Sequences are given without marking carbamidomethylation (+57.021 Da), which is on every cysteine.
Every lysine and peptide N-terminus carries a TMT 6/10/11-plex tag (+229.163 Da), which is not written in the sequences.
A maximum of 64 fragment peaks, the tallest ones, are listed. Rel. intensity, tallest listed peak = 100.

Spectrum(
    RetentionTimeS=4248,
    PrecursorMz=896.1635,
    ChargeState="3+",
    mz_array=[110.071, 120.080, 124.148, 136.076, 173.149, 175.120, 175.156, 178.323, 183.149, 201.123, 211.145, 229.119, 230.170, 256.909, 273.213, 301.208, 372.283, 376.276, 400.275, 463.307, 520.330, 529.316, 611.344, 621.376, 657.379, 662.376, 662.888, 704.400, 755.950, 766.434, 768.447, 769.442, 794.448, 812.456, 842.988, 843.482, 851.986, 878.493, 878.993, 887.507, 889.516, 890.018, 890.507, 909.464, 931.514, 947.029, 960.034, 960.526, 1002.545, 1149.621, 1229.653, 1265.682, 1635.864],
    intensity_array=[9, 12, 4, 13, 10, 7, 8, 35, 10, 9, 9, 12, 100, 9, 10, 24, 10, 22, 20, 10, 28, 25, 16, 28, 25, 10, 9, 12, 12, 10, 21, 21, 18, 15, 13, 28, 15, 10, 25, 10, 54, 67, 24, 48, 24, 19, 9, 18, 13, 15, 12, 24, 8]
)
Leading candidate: AVEQHN[+0.9840]GKTIFAYFTGSK, probability 0.99
Elemental formula: C115[13C]12H195N26[15N]3O34 | Calculated mass: 2685.4735 Da | Mass error: -1.8 ppm | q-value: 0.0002 | Precursor neutral mass: 2685.469 Da
Peaks accounted for:
H immonium: 110.071
F immonium: 120.080
Y immonium: 136.076
int VE-28: 201.123
int VE: 229.119
whole tag: 230.170
a1: 273.213
b1: 301.208
a2: 372.283
y1: 376.276
b2: 400.275
y2: 463.307
y3: 520.330
b3: 529.316
y4: 621.376
b4: 657.379
b8^2: 662.376
y5: 768.447
b10^2: 769.442
b12^2: 878.493
y12^2: 889.516
y12^2 13C: 890.018
b6: 909.464
y6: 931.514
y13^2: 947.029
b13^2: 960.034
y7: 1002.545
y8: 1149.621

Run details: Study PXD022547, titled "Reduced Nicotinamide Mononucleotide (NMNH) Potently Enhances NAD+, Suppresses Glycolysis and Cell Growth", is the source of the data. The sample under study is from Homo sapiens. Recorded for this sample: material: cultured cells. The digesting enzyme was trypsin. Fragmentation: HCD; instrument: Orbitrap Fusion Lumos.